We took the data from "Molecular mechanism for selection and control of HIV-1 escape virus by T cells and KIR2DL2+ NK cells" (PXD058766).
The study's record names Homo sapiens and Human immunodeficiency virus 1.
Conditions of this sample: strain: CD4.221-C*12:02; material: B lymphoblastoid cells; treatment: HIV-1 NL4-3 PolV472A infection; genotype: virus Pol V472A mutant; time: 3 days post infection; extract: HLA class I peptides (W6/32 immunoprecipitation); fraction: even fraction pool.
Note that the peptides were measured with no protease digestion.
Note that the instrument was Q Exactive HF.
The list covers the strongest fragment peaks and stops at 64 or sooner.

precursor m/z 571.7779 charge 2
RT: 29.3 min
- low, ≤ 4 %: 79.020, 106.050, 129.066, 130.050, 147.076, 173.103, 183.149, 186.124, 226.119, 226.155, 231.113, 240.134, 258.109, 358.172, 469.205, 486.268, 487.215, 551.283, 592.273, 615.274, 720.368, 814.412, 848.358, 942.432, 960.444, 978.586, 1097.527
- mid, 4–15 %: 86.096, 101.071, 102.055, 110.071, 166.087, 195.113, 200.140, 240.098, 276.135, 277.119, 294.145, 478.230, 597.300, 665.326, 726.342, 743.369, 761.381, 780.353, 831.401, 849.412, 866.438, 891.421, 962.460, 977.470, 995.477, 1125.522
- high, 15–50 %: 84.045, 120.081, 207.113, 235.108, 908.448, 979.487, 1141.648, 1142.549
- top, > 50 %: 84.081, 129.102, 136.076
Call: YAKDNKEQF - almost certain, 99%
Modifications: none
Elemental formula: C51H75N13O17
Theoretical neutral mass: 1141.5404 Da
Mass error: +0.8 ppm
Species: Homo sapiens
Observed mass: 1141.541 Da
Order not shown by the fragments: none
Interpreted peaks: Imm-E-H2O (84.045) | Imm-K-NH3 (84.081) | Imm-Q (101.071) | Imm-E (102.055) | Imm-F (120.081) | Imm-Y (136.076) | y1 (166.087) | AK internal (200.140) | a2 (207.113) | b2 (235.108) | EQ-H2O internal (240.098) | EQ internal (258.109) | y2-H2O (276.135) | y2-NH3 (277.119) | y2 (294.145) | KDN internal (358.172) | b4 (478.230) | KDNK internal (486.268) | DNKE internal (487.215) | y4 (551.283) | b5 (592.273) | y5 (665.326) | b6 (720.368) | y6 (780.353) | b7-H2O (831.401) | b7 (849.412) | y7-NH3 (891.421) | y7 (908.448) | b8-NH3 (960.444) | y8-NH3 (962.460) | b8 (977.470) | y8 (979.487) | precursor (1142.549)